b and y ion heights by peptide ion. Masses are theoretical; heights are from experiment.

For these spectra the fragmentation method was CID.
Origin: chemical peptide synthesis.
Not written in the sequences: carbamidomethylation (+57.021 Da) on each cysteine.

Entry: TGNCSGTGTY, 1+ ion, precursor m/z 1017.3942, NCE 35
BEGIN PEAKS
mz 433.150 intensity 228 b(4)
mz 498.219 intensity 86 y(5)
mz 520.182 intensity 285 b(5)
mz 577.203 intensity 143 b(6)
mz 585.251 intensity 428 y(6)
mz 678.251 intensity 457 b(7)
mz 735.273 intensity 228 b(8)
mz 745.282 intensity 571 y(7)
mz 836.320 intensity 999 b(9)
mz 859.325 intensity 400 y(8)
mz 916.346 intensity 57 y(9)
END PEAKS

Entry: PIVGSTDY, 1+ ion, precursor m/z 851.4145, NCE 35
BEGIN PEAKS
mz 297.108 intensity 30 y(2)
mz 310.213 intensity 100 b(3)
mz 367.234 intensity 100 b(4)
mz 398.156 intensity 40 y(3)
mz 454.266 intensity 130 b(5)
mz 485.188 intensity 20 y(4)
mz 542.209 intensity 90 y(5)
mz 555.314 intensity 70 b(6)
mz 641.278 intensity 639 y(6)
mz 670.341 intensity 999 b(7)
mz 754.362 intensity 30 y(7)
END PEAKS

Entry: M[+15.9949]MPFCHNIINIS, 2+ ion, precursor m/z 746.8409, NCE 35
BEGIN PEAKS
mz 279.083 intensity 40 b(2)
mz 333.177 intensity 20 y(3)
mz 446.261 intensity 20 y(4)
mz 485.742 intensity 20 y(8)++
mz 523.204 intensity 10 b(4)
mz 524.214 intensity 120 b(8)++
mz 580.756 intensity 30 b(9)++
mz 607.803 intensity 30 y(10)++
mz 637.778 intensity 440 b(10)++
mz 673.388 intensity 10 y(6)
mz 683.235 intensity 20 b(5)
mz 694.320 intensity 999 b(11)++
mz 970.477 intensity 20 y(8)
mz 1047.421 intensity 60 b(8)
mz 1117.546 intensity 20 y(9)
mz 1160.505 intensity 140 b(9)
mz 1214.599 intensity 120 y(10)
mz 1274.548 intensity 20 b(10)
END PEAKS